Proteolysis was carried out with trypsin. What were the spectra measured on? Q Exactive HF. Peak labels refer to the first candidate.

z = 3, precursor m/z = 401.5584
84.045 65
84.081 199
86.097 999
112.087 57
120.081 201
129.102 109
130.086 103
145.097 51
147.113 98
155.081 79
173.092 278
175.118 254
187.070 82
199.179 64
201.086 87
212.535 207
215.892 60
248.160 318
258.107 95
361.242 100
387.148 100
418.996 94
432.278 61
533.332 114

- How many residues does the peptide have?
  The peptide is 12 residues long.

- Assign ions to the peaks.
  147.11 y1+, 248.16 y2+, 361.24 y3+, 432.28 y4+, 533.33 y5+, 201.09 b2+, 387.15 b4+, 129.10 y1-H2O+, 130.09 y1-NH3+, 173.09 a2+, 187.07 internal-AD, 258.11 internal-ADA, 84.05 E-H2O immonium, 84.08 K-NH3 immonium, 86.10 L/I immonium

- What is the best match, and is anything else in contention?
  1. AEADALVTALTK (99%)

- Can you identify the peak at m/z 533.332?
  m/z 533.332 is assigned as y5+, that is, the last 5 residues (TALTK), charge 1+.